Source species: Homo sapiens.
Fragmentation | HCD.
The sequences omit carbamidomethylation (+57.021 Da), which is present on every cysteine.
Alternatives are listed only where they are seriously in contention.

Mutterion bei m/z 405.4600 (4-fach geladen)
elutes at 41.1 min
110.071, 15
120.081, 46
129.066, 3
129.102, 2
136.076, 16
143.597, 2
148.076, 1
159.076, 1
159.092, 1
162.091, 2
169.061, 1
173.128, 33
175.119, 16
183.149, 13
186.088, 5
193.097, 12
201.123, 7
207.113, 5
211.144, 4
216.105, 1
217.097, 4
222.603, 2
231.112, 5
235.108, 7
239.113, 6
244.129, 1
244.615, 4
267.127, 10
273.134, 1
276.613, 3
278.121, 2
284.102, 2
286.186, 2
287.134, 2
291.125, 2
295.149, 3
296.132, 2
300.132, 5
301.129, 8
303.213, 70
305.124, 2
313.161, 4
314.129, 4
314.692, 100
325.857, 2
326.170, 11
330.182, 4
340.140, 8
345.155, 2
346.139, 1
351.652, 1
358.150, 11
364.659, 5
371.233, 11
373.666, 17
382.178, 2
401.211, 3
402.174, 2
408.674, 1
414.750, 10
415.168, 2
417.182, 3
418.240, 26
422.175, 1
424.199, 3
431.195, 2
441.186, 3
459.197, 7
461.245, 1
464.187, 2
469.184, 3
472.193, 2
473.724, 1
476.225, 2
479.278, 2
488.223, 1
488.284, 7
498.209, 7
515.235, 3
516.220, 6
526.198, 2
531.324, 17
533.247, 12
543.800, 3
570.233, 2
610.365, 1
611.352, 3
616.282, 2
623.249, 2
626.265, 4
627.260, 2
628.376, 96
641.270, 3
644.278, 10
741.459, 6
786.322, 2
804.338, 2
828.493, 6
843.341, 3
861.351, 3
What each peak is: 110.071: imm H | 120.081: imm F | 136.076: imm Y | 143.597: y2-NH3++ | 159.076: TG internal | 173.128: SL-CO internal | 175.119: y1 | 183.149: LP-CO internal | 186.088: GQ internal | 193.097: a2 | 201.123: SL internal | 207.113: FS-CO internal | 211.144: LP internal | 217.097: FS-H2O internal | 235.108: FS internal | 239.113: HT internal | 244.129: DK internal | 273.134: YH-CO internal | 286.186: y2-NH3 | 287.134: TGQ internal | 296.132: HTG internal | 301.129: YH internal | 303.213: y2 | 314.129: b6-NH3++ | 314.692: y5++ | 325.857: y8+++ | 326.170: PID internal | 340.140: b3-H2O | 358.150: b3 | 371.233: y6++ | 401.211: p-NH3++++ | 402.174: YHT internal | 414.750: y7++ | 418.240: y3 | 441.186: b4-H2O | 459.197: b4 | 479.278: y8-H2O++ | 488.223: a5 | 488.284: y8++ | 498.209: b5-H2O | 516.220: b5 | 531.324: y4 | 543.800: y9-NH3++ | 610.365: y5-H2O | 611.352: y5-NH3 | 616.282: a6 | 626.265: b6-H2O | 628.376: y5 | 644.278: b6 | 741.459: y6 | 828.493: y7 | 861.351: b8-NH3
Top hit: GYHTGQFSLPIDKR
Estimated confidence: 90%
Alternatives: none close
Modifications: none; Chemical formula: C73H111N21O21; Calculated monoisotopic mass: 1617.8263 Da; Error: -9.5 ppm; Share of listed intensity explained: 82%; Protein match: N-acetylglucosamine-6-sulfatase (GNS, P15586); Observed mass: 1617.811 Da; Residues whose order the peaks leave open: G1-H3